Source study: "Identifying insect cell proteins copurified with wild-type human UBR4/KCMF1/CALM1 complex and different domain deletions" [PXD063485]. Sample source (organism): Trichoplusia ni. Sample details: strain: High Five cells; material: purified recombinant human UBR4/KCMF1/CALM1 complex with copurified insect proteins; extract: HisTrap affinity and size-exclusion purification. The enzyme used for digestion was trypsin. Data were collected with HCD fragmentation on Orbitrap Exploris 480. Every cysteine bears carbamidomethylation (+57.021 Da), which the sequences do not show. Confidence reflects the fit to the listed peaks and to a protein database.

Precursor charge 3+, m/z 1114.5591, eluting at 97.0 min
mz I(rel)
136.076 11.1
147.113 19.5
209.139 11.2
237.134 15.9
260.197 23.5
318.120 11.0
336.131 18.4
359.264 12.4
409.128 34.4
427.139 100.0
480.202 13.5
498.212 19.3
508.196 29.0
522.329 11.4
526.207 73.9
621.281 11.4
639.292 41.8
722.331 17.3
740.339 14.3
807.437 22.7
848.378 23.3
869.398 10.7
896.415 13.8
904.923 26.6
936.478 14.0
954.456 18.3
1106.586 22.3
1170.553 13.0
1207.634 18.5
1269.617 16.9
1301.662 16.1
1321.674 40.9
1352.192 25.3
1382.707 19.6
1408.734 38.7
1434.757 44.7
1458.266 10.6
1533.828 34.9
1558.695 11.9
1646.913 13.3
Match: ECHVLTFNSGGAVADHLVLNTGLEGNNYVIK
Match confidence: 0.99
Modifications: only the fixed ones
Calculated monoisotopic mass: 3340.6510 Da
Mass error: +1.3 ppm
Backbone bonds with an ion: 18 of 30
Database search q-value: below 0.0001
Taxon: Trichoplusia ni
Measured neutral mass: 3340.655 Da
Residues whose order the peaks leave open: E1-H3, F7-A14, G22-L23, G25-N27
Peaks accounted for:
  427.14 b3
  526.21 b4
  1434.76 y13
  639.29 b5
  1321.67 y12
  1408.73 y27²⁺
  1533.83 y14
  409.13 b3-H2O
  508.20 b4-H2O
  904.92 b17²⁺
  1352.19 y26²⁺
  260.20 y2
  848.38 b16²⁺
  807.44 y7
  1106.59 y10
  147.11 y1
  498.21 a4
  1207.63 y11
  954.46 b18²⁺
  722.33 b14²⁺
  1301.66 y25²⁺
  237.13 int HV
  740.34 b6
  936.48 y8
  896.42 b17-NH3²⁺
  1646.91 y15
  359.26 y3
  1558.70 b15
  621.28 b5-H2O
  522.33 y4
  209.14 int HV-CO
  136.08 imm(Y)
  869.40 b7-H2O
  1458.27 y28²⁺